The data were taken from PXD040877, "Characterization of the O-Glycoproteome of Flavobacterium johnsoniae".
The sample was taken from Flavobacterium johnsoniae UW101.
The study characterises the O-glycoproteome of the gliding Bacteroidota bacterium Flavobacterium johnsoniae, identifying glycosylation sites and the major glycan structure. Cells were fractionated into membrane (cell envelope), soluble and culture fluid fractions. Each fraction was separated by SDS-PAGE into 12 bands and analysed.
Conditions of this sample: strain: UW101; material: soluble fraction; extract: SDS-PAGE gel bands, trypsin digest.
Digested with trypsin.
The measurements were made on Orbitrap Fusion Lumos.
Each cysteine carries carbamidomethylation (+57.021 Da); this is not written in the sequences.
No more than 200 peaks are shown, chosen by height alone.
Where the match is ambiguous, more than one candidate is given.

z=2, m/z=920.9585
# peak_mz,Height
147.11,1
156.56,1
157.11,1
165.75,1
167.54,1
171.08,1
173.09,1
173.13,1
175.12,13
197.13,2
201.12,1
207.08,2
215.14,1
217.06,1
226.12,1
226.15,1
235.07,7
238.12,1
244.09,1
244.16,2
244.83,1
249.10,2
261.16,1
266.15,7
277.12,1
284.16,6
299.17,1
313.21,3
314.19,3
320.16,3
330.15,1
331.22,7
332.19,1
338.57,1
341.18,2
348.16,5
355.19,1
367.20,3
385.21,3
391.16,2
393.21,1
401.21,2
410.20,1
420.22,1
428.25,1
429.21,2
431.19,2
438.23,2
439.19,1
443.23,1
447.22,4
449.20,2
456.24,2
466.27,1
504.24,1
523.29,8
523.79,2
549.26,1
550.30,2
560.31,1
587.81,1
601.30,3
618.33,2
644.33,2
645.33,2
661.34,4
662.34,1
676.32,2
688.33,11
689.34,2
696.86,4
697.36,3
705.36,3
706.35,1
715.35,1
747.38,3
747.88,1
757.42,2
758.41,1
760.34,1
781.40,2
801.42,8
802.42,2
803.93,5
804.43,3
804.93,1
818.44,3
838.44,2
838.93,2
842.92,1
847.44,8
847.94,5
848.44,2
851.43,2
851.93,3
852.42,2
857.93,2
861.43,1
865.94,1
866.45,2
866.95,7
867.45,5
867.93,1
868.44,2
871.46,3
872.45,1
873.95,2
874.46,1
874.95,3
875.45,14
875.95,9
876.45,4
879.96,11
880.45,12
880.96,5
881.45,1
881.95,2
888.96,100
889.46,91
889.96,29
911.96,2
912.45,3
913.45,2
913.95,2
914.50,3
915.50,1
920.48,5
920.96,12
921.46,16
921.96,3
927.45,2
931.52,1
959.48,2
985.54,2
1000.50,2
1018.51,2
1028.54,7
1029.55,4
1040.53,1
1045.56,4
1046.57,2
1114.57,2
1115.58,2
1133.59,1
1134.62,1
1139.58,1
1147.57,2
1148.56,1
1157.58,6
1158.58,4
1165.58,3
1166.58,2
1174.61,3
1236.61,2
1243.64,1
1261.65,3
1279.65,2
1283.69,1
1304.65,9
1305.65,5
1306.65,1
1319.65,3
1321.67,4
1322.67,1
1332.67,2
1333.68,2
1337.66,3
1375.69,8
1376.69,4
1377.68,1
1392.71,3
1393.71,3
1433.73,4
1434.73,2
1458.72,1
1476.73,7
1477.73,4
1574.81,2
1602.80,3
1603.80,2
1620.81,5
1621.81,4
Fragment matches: 157.11 y1-H2O, 171.08 b2-CH4SO, 175.12 y1, 207.08 a2, 217.06 b2-H2O, 235.07 b2, 284.16 b3-CH4SO, 313.21 y2-H2O, 314.19 y2-NH3, 320.16 a3, 330.15 b3-H2O, 331.22 y2, 348.16 b3, 385.21 b4-CH4SO, 391.16 internal FEN, 428.25 internal NLIS, 431.19 b4-H2O, 449.20 b4, 456.24 b5-CH4SO, 466.27 y8++, 504.24 internal FENL, 523.29 y9++, 523.79 y9++ iso1, 587.81 y10++, 601.30 y5-NH3, 618.33 y5, 661.34 y11++, 688.33 y6-NH3, 689.34 y6-NH3 iso1, 696.86 y12++, 697.36 y12++ iso1, 705.36 y6, 747.38 y13++, 747.88 y13++ iso1, 801.42 y7-NH3, 802.42 y7-NH3 iso1, 803.93 y14++, 804.43 y14++ iso1, 804.93 y14++ iso2, 818.44 y7, 838.44 y15-H2O++, 838.93 y15-NH3++, 847.44 y15++, 847.94 y15++ iso1, 848.44 y15++ iso2, 888.96 precursor-CH4SO++, 889.46 precursor-CH4SO++ iso1, 889.96 precursor-CH4SO++ iso2, 911.96 precursor-H2O++, 912.45 precursor-H2O++ iso1, 914.50 y8-NH3, 915.50 y8-NH3 iso1, 920.96 precursor++, 921.46 precursor++ iso1, 921.96 precursor++ iso2, 931.52 y8, 959.48 b9-CH4SO, 1028.54 y9-NH3, 1029.55 y9-NH3 iso1, 1045.56 y9, 1046.57 y9 iso1, 1157.58 y10-NH3, 1158.58 y10-NH3 iso1, 1174.61 y10, 1304.65 y11-NH3, 1305.65 y11-NH3 iso1, 1306.65 y11-NH3 iso2, 1321.67 y11, 1322.67 y11 iso1, 1375.69 y12-NH3, 1376.69 y12-NH3 iso1, 1377.68 y12-NH3 iso2, 1392.71 y12, 1393.71 y12 iso1, 1476.73 y13-NH3, 1477.73 y13-NH3 iso1, 1602.80 b15-CH4SO, 1603.80 b15-CH4SO iso1
Putative peptide: M[Oxidation]SITAFENLISSAERR 99%
Mods: oxidation on M1 | Theoretical neutral mass: 1839.9149 Da | Precursor error: -6.8 ppm | Matched intensity: 68% | Observed mass: 1839.902 Da | Residues whose order the peaks leave open: S12-E14